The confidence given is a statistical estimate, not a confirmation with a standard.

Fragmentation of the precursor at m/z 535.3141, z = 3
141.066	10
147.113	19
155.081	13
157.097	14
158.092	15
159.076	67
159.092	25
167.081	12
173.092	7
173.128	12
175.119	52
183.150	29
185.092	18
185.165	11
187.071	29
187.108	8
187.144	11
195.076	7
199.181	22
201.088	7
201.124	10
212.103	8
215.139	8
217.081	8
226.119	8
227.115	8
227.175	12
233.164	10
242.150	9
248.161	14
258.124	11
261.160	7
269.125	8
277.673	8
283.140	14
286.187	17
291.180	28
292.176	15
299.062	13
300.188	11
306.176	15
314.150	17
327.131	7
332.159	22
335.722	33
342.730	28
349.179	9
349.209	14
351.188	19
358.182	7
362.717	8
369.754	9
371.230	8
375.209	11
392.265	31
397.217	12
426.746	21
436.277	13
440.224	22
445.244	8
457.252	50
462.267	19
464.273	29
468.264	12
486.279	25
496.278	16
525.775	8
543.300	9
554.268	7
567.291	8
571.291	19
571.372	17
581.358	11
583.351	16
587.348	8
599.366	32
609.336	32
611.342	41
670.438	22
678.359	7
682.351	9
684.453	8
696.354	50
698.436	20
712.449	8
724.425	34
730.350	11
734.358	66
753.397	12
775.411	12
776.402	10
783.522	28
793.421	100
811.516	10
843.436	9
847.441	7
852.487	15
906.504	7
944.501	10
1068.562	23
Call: SRNKLVLPSFISSR 0.99
Monoisotopic mass: 1602.9206 Da
Observed mass: 1602.920 Da
Stretches of unproven order: S1-N3
Assignments: 793.421 y7+; 175.119 y1+; 696.354 y6+; 609.336 y5+; 599.366 b5+; 783.522 a7+; 291.180 b5-H2O++; 486.279 b4+; 332.159 y3-NH3+; 670.438 a6+; 698.436 b6+; 462.267 y4+; 571.372 a5+; 158.092 y1-NH3+; 397.217 y7++; 468.264 b4-H2O+; 775.411 y7-H2O+; 300.188 b5++; 581.358 b5-H2O+; 776.402 y7-NH3+; 811.516 b7+; 349.179 y3+; 445.244 y4-NH3+; 227.115 b2-NH3+; 678.359 y6-H2O+; 358.182 b3+; 906.504 y8+

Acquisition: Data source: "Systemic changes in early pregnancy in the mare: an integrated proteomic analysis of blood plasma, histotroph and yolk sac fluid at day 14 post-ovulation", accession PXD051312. The sample analysed here came from Equus caballus. Cleaved with trypsin. Fragmented by HCD.